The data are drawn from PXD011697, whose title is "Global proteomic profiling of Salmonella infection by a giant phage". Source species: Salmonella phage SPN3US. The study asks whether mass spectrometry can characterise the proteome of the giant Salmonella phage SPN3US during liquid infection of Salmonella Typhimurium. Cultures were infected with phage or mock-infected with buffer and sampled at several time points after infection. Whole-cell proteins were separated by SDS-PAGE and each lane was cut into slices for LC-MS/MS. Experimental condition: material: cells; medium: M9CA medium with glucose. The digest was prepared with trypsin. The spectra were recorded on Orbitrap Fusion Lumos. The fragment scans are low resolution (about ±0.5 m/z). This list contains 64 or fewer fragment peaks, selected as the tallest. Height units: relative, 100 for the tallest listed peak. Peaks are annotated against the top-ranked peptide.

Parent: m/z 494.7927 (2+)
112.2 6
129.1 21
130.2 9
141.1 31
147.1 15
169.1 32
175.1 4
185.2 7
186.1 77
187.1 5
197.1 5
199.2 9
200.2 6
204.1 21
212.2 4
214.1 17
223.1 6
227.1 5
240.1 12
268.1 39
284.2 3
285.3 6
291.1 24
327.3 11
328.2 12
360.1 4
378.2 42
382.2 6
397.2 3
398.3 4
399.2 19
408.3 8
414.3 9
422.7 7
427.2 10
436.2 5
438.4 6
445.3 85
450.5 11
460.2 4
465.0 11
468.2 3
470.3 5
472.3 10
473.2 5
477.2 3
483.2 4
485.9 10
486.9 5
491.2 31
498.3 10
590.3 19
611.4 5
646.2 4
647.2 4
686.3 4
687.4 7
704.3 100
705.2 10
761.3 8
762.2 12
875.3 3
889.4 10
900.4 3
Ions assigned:
| m/z | ion |
|---|---|
| 704.3 | y7 |
| 445.3 | y8²⁺ |
| 186.1 | y2-H2O |
| 378.2 | y4 |
| 268.1 | b2-NH3 |
| 491.2 | y5 |
| 291.1 | y3 |
| 204.1 | y2 |
| 129.1 | y1-H2O |
| 590.3 | y6 |
| 399.2 | b3 |
| 147.1 | y1 |
| 705.2 | y7 iso1 |
| 889.4 | y8 |
| 485.9 | precursor-H2O²⁺ |
| 498.3 | b4 |
| 687.4 | y7-NH3 |
| 382.2 | b3-NH3 |
| 611.4 | b5 |
| 470.3 | a4 |
| 360.1 | y4-H2O |
| 686.3 | y7-H2O |
Peptide call: VK[+57.0215]NVLSSGK
Confidence: fairly confident, 90%
Calculated mass: 987.5713 Da | Matched intensity: 63% | Bond coverage: 8 of 8 | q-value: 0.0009